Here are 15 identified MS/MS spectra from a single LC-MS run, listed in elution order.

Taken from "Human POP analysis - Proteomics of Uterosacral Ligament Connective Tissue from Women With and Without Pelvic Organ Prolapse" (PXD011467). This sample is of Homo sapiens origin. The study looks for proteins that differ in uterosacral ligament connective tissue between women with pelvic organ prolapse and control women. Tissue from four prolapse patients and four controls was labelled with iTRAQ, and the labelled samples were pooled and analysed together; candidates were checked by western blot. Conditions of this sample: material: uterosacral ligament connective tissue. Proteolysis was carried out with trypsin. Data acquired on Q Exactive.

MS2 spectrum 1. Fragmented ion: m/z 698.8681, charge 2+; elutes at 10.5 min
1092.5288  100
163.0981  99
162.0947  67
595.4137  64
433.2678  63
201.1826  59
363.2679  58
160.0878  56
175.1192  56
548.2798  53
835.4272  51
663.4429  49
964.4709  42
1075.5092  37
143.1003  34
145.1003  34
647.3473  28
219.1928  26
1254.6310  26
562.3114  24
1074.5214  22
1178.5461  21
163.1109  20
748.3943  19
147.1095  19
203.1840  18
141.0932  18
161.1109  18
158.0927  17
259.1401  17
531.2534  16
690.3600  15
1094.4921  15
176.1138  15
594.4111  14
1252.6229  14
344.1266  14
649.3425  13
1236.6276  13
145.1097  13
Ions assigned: 175.12 y1; 548.28 y6; 647.35 y7; 748.39 y8; 835.43 y9; 964.47 y10; 433.27 b1; 562.31 b2; 649.34 b3; 158.09 y1-NH3; 259.14 y2-NH3; 531.25 y6-NH3; 690.36 prec-NH3^2
Ranked matches:
#1 (itraq8)-QESTVGGGTTR (very high, 99%)
Chemical formula: C49[13C]7H97N18[15N]O22 | Theoretical neutral mass: 1395.7261 Da | Source protein: Collagen alpha-1(XIV) chain (COL14A1, Q05707)

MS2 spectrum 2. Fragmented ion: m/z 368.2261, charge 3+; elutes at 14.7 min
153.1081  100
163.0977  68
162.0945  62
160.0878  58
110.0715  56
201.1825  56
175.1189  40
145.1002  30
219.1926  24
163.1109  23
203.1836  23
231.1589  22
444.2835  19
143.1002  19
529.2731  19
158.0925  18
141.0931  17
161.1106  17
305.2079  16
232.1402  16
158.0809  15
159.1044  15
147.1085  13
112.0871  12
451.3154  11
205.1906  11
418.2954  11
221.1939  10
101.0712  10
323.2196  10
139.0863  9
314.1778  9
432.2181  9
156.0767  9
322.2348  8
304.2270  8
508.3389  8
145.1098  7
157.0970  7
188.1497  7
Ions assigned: 175.12 y1; 232.14 y2; 432.22 y4; 529.27 y5; 231.16 b1^2; 158.09 y1-NH3; 112.09 imm R-NH3
Ranked matches:
#1 (itraq8)-RIPAEGR (high, 90%)
Chemical formula: C40[13C]7H83N16[15N]O13 | Theoretical neutral mass: 1101.6561 Da | Source protein: Glyoxylate reductase/hydroxypyruvate reductase (GRHPR, Q9UBQ7)

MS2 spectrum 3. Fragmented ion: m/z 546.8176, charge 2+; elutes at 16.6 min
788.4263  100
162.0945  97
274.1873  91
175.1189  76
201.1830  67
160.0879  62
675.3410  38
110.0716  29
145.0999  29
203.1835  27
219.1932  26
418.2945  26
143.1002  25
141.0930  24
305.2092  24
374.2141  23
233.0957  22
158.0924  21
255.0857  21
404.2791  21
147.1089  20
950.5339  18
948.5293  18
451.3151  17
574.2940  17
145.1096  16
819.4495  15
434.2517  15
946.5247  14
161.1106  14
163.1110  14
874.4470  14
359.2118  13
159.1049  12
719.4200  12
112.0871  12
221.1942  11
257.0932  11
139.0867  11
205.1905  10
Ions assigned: 175.12 y1; 374.21 y3; 574.29 y5; 675.34 y6; 418.29 b1; 719.42 b4; 158.09 y1-NH3; 112.09 imm R-NH3
Ranked matches:
#1 (itraq8)-LTAEQAR (high, 95%)
Chemical formula: C39[13C]7H81N14[15N]O15 | Theoretical neutral mass: 1091.6242 Da | Source protein: Laminin subunit alpha-5 (LAMA5, O15230)

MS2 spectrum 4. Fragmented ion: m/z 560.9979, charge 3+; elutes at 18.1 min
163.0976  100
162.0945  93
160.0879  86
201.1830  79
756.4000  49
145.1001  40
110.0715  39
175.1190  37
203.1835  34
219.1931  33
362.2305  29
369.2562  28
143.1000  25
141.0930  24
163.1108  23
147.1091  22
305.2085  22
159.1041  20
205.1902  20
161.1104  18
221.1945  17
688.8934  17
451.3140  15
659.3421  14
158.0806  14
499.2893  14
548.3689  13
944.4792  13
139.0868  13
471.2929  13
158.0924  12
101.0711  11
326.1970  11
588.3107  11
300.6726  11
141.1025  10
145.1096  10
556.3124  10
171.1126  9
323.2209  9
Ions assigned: 175.12 y1; 588.31 y5; 944.48 y8; 369.26 b1^2; 158.09 y1-NH3; 101.07 imm Q
Ranked matches:
#1 (itraq8)-K(itraq8)LNEQSPTR (high, 90%)
Chemical formula: C58[13C]14H125N21[15N]2O22 | Theoretical neutral mass: 1679.9780 Da | Source protein: Vesicle-trafficking protein SEC22b (SEC22B, O75396)

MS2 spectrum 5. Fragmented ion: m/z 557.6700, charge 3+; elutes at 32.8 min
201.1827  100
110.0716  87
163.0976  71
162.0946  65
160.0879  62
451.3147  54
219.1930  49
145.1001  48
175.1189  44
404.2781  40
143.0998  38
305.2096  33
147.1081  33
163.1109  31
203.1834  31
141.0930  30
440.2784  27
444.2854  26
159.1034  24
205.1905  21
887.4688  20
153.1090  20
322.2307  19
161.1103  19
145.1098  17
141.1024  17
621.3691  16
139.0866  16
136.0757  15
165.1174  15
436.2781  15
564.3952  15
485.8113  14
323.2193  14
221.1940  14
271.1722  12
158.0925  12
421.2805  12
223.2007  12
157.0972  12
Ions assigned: 175.12 y1; 887.47 y9; 421.28 b5^2; 621.37 b9^2; 158.09 y1-NH3; 271.17 b2-NH3^2
Ranked matches:
#1 (itraq8)-RPLLGASNQALAR (high, 90%)
Chemical formula: C65[13C]7H127N24[15N]O20 | Theoretical neutral mass: 1669.9894 Da | Source protein: Eosinophil peroxidase (EPX, P11678)

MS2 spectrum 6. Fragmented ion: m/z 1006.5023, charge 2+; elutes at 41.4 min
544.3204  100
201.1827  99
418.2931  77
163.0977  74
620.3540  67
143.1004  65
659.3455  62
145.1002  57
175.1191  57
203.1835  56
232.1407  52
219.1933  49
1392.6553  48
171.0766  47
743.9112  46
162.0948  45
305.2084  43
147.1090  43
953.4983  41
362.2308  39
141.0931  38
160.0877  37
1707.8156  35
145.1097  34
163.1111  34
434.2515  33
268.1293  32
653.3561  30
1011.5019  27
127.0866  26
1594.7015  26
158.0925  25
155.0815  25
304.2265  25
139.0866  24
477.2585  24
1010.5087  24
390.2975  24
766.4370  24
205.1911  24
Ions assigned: 175.12 y1; 232.14 y2; 544.32 y5; 659.35 y6; 1392.66 y13; 1594.70 y15; 418.29 b1; 620.35 b3; 158.09 y1-NH3; 390.30 a1
Ranked matches:
#1 (itraq8)-LSDGQGFTQDDIQAGR (high, 90%)
Chemical formula: C77[13C]7H134N25[15N]O31 | Theoretical neutral mass: 2010.9914 Da | Source protein: Chondroitin sulfate proteoglycan 4 (CSPG4, Q6UVK1)

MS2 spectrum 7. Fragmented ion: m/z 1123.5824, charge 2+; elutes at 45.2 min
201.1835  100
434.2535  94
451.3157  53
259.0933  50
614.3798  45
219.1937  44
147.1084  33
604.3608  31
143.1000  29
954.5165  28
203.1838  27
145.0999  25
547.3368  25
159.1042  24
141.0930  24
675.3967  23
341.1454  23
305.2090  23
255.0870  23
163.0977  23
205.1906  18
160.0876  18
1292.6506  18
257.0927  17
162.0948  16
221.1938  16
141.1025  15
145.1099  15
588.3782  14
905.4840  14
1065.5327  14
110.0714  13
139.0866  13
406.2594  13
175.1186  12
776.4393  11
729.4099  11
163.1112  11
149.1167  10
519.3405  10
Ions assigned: 451.32 y1; 614.38 y2; 729.41 y3; 954.52 y5; 434.25 b1; 547.34 b2; 604.36 b3; 675.40 b4; 776.44 b5; 905.48 b6; 1292.65 b9; 406.26 a1; 519.34 a2; 341.15 internal PQD; 305.21 whole tag
Ranked matches:
#1 (itraq8)-ELGATEC(cam)INPQDYK(itraq8) (very high, 99%)
Chemical formula: C83[13C]14H156N24[15N]2O32S | Theoretical neutral mass: 2245.1510 Da

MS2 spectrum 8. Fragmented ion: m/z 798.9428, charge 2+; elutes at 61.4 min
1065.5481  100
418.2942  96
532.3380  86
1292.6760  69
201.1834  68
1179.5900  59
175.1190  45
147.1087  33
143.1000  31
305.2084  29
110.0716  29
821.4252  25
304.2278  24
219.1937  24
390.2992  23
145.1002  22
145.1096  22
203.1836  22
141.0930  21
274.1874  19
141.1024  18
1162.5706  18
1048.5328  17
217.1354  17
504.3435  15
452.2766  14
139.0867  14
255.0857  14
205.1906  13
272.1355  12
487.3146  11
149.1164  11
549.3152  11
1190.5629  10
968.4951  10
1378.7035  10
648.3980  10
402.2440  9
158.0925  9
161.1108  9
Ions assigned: 175.12 y1; 402.24 y3; 549.32 y4; 821.43 y7; 968.50 y8; 1065.55 y9; 1179.59 y10; 418.29 b1; 532.34 b2; 158.09 y1-NH3; 272.14 y2-NH3; 1162.57 y10-NH3; 390.30 a1; 504.34 a2
Ranked matches:
#1 (itraq8)-LNPFGNTFLNR (very high, 99%)
Chemical formula: C66[13C]7H113N20[15N]O19 | Theoretical neutral mass: 1595.8727 Da | Source protein: EH domain-containing protein 2 (EHD2, Q9NZN4)

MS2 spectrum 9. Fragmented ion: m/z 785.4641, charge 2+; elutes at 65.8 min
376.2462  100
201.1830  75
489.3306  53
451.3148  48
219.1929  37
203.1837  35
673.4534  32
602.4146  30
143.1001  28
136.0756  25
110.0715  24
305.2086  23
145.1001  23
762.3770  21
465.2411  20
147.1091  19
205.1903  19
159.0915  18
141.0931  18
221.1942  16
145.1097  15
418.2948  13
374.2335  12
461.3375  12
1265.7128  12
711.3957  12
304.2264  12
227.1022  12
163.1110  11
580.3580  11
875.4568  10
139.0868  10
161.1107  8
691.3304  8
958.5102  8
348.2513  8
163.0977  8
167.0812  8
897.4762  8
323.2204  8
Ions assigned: 451.31 y1; 580.36 y2; 711.40 y3; 897.48 y4; 376.25 b1; 489.33 b2; 602.41 b3; 673.45 b4; 348.25 a1; 461.34 a2; 159.09 imm W; 305.21 whole tag
Ranked matches:
#1 (itraq8)-AIIAWMEK(itraq8) (very high, 99%)
Chemical formula: C59[13C]14H120N16[15N]2O17S | Theoretical neutral mass: 1568.9210 Da | Source protein: Adipocyte enhancer-binding protein 1 (AEBP1, Q8IUX7)

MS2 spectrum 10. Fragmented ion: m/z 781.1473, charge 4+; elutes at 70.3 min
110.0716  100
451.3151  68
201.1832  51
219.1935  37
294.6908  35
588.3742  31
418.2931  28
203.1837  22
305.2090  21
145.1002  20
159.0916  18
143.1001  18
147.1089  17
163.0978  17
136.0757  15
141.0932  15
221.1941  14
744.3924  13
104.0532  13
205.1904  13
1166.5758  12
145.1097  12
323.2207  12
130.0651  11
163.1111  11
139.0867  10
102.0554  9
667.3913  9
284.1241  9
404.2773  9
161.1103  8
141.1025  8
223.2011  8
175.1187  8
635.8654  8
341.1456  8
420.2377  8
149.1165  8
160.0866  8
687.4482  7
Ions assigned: 451.32 y1; 588.37 y2; 294.69 y2^2; 687.45 y3; 744.39 y10^2; 418.29 b1; 1166.58 b7; 341.15 internal PQD; 102.06 imm E; 104.05 imm M; 110.07 imm H; 159.09 imm W; 305.21 whole tag
Ranked matches:
#1 (itraq8)-IC(cam)SWSLDMLSHPQDSMELVHK(itraq8) (high, 90%)
Chemical formula: C122[13C]14H217N35[15N]2O40S3 | Theoretical neutral mass: 3120.5656 Da | Source protein: Cytoplasmic dynein 1 intermediate chain 2 (DYNC1I2, Q13409)

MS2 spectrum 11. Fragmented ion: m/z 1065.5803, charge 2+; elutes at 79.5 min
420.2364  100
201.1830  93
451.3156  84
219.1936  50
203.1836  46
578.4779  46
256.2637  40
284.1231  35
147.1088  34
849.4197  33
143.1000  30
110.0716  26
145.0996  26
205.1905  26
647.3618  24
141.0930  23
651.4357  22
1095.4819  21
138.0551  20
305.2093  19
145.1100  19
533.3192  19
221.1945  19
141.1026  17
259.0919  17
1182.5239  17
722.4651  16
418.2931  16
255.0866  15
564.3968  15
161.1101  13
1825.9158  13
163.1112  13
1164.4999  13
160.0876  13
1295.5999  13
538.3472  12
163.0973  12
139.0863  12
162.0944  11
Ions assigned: 451.32 y1; 564.40 y2; 651.44 y3; 722.47 y4; 420.24 b1; 533.32 b2; 647.36 b3; 849.42 b5; 1095.48 b7; 1182.52 b8; 1295.60 b9; 1164.50 b8-H2O; 305.21 whole tag
Ranked matches:
#1 (itraq8)-DLNSDMDSILASLK(itraq8) (very high, 99%)
Chemical formula: C77[13C]14H156N22[15N]2O31S | Theoretical neutral mass: 2129.1499 Da | Source protein: Trifunctional enzyme subunit alpha, mitochondrial (HADHA, P40939)

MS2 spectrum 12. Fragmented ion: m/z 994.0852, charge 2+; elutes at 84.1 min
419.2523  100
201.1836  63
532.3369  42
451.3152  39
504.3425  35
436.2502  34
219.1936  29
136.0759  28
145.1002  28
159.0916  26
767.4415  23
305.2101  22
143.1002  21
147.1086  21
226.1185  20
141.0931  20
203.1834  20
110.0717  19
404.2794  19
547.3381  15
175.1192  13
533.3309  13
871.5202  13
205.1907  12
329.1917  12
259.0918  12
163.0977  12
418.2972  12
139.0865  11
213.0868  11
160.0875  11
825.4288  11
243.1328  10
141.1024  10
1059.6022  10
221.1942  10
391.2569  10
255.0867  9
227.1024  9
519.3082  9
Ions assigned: 451.32 y1; 1059.60 y6; 419.25 b1; 532.34 b2; 391.26 a1; 504.34 a2; 159.09 imm W; 305.21 whole tag
Ranked matches:
#1 (itraq8)-NLPWLFTFNVK(itraq8) (high, 90%)
Chemical formula: C83[13C]14H147N21[15N]2O21 | Theoretical neutral mass: 1986.1552 Da | Source protein: Band 4.1-like protein 2 (EPB41L2, O43491)

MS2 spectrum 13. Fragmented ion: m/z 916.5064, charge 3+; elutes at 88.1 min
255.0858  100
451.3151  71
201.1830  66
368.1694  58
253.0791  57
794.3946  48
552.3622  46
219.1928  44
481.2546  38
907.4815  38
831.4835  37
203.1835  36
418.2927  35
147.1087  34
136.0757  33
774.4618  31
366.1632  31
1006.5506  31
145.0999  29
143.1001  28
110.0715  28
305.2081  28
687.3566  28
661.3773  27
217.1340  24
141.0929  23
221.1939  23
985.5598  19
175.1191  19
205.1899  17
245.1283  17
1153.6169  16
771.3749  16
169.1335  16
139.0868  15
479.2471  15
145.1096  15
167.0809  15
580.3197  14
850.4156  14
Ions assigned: 451.32 y1; 552.36 y2; 794.39 b4; 907.48 b5; 1006.55 b6; 1153.62 b7; 305.21 whole tag
Ranked matches:
#1 (itraq8)-TMEQIVFPVPSIC(cam)EFLTK(itraq8) (high, 90%)
Chemical formula: C112[13C]14H203N27[15N]2O34S2 | Theoretical neutral mass: 2746.4899 Da | Source protein: Inositol 1,4,5-trisphosphate-gated calcium channel ITPR1 (ITPR1, Q14643)

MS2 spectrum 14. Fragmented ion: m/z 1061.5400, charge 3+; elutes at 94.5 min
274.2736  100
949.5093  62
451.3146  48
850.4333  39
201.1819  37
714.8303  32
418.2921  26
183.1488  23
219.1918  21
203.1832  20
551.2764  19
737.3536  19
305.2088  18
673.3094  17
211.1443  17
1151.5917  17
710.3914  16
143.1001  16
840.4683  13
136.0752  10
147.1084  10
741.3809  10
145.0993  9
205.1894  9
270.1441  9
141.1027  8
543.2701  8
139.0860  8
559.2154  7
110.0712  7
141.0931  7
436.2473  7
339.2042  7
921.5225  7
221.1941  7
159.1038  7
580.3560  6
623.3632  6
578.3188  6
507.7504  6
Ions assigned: 451.31 y1; 623.36 y3; 710.39 y4; 1151.59 y7; 436.25 b1; 551.28 b2; 737.35 b3; 850.43 b4; 949.51 b5; 270.14 internal PAT; 559.22 internal PATC(cam)E; 305.21 whole tag
Ranked matches:
#1 (itraq8)-MDWLVPATC(cam)EPIQSVFFFSGDK(itraq8) (high, 90%)
Chemical formula: C133[13C]14H220N32[15N]2O40S2 | Theoretical neutral mass: 3181.6078 Da | Source protein: Vitronectin (VTN, P04004)

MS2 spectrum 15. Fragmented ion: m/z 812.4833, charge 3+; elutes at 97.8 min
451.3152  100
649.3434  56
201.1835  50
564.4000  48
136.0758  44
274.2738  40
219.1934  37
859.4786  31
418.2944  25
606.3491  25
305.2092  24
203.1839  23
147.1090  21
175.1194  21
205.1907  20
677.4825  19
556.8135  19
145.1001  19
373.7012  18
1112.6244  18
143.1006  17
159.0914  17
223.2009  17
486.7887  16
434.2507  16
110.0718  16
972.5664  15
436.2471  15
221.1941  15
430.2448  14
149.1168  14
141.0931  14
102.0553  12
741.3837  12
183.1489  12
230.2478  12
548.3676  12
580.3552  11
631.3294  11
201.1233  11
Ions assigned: 451.32 y1; 564.40 y2; 677.48 y3; 434.25 b1; 649.34 b3; 859.48 b5; 972.57 b6; 631.33 b3-H2O; 1112.62 b8-H2O; 102.06 imm E; 305.21 whole tag
Ranked matches:
#1 (itraq8)-ESQPLLGTVIDGMLLLK(itraq8) (high, 90%)
Chemical formula: C96[13C]14H191N25[15N]2O31S | Theoretical neutral mass: 2434.4330 Da | Source protein: Liver carboxylesterase 1 (CES1, P23141)